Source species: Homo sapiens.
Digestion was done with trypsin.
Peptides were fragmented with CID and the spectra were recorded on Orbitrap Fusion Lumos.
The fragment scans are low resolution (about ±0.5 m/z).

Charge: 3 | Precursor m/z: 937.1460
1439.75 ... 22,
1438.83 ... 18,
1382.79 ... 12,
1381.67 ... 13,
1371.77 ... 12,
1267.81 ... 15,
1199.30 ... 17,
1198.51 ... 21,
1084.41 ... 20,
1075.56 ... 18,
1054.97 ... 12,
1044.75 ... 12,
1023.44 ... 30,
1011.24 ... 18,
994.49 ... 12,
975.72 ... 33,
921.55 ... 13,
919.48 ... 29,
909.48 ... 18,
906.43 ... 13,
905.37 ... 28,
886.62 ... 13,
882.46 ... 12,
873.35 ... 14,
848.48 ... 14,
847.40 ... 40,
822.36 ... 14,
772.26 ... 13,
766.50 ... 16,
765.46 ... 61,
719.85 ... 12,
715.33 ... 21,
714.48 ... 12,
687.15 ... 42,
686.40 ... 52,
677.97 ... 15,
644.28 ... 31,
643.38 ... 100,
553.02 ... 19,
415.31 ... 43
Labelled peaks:
- y6, 643.38
- y8 +GF, 847.40
- y9 +Q, 975.72
- y13, 1371.77
- y13 2+, 686.40
- y14 2+ +G, 715.33
- y15 2+ +N, 772.26
- y19 2+, 994.49
- y20 2+ +G, 1023.44
- y24 2+, 1198.51
- b2 +(tmt)-GQ, 415.31
- b6, 765.46
- b7 +G, 822.36
- b8 +P, 919.48
- b10 2+ +QG, 553.02
- b11 +Y, 1267.81
- b12 +N, 1381.67
- b13 +G, 1438.83
- b13 2+, 719.85
- b20 2+, 1084.41
- y6 iso1, 644.28
- b6 iso1, 766.50
- y8 iso1, 848.48
- b12 iso1, 1382.79
Candidate peptides:
  (tmt)-GQPGPVGPQGYNGP(ox)P(ox)GLQGFP(ox)GLQGR (prob. 40%)
  something unlisted (prob. 60%)
Measured neutral mass: 2808.416 Da